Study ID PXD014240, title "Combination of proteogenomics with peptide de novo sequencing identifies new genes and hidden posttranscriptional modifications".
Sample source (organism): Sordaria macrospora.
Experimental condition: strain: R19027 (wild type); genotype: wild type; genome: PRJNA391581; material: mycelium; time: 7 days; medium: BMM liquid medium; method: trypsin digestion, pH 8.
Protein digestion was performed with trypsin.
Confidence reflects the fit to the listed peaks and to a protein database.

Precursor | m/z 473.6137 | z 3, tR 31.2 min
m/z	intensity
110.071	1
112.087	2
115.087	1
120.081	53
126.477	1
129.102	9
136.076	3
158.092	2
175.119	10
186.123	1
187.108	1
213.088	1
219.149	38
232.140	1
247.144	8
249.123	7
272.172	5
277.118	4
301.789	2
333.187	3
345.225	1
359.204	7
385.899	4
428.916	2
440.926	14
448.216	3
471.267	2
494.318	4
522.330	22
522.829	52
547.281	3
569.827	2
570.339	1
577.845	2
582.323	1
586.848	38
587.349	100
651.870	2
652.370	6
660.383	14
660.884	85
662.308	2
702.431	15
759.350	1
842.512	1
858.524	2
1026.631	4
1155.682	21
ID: VFEGKRPFIIGR
Conf.: 99%
Also possible: none
Cleavages seen: 8 of 11 | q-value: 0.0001 | Source protein: alpha-glucosidase (SMACR_05780, A0A8S8ZEP9) | Position in protein: 838-849 | Observed mass: 1417.819 Da | Order not shown by the fragments: G4-K5, P7-I9
Peak assignments:
175.12 → y1
232.14 → y2
345.23 → y3
702.43 → y6
858.52 → y7
522.33 → y9++
586.85 → y10++
660.38 → y11++
247.14 → b2
359.20 → b6++
158.09 → y1-NH3
1026.63 → y9-NH3
577.85 → y10-H2O++
651.87 → y11-NH3++
219.15 → a2
186.12 → GK internal
249.12 → FE-CO internal
277.12 → FE internal
471.27 → EGKR internal
112.09 → imm R-NH3
120.08 → imm F